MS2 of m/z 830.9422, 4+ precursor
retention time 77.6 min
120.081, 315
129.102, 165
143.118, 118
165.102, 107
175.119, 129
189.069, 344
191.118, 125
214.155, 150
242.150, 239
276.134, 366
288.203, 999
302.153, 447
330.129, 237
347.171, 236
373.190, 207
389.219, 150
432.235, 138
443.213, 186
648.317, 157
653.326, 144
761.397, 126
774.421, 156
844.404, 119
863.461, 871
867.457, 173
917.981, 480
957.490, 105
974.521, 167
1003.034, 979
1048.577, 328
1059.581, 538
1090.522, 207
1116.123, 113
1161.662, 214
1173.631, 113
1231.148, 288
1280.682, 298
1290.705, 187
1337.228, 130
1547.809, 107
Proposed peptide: MGIAFQIVDDILGITADEKELGKPLYSDIR
Est. probability: 0.99
Chemical formula: C149H242N36O47S | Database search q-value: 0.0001 | Stretches of unproven order: M1-G2, F5-Q6, A16-D17, E18-K19, G22-K23, P24-L25, Y26-D28
Interpreted peaks: y1 +R = 175.119 | y2 +I = 288.203 | y5 +YSD = 653.326 | y7 +PL = 863.461 | y7^2+ = 432.235 | y9 +GK = 1048.577 | y10 +L = 1161.662 | y11 +E = 1290.705 | y13^2+ +EK = 774.421 | y15^2+ +AD = 867.457 | y16^2+ +T = 917.981 | y17^2+ +I = 974.521 | y18^2+ +G = 1003.034 | y19^2+ +L = 1059.581 | y20^2+ +I = 1116.123 | y21^2+ +D = 1173.631 | y22^2+ +D = 1231.148 | y23^2+ +V = 1280.682 | y24^2+ +I = 1337.228 | b2 +MG = 189.069 | b3 +I = 302.153 | b4 +A = 373.190 | b6 +FQ = 648.317 | b7 +I = 761.397 | b10 +VDD = 1090.522 | b9-H2O = 957.490 | int(QI-CO) = 214.155 | int(QI) = 242.150 | int(FQ) = 276.134 | int(VDD) = 330.129 | int(AFQ) = 347.171 | int(FQI) = 389.219 | int(IVDD) = 443.213 | immonium F = 120.081

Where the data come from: Experimental condition: organism: Metallosphaera javensis; material: whole cells; treatment: none (host monoculture). Proteins were digested with trypsin. Recorded with HCD fragmentation (instrument: Orbitrap Exploris 480).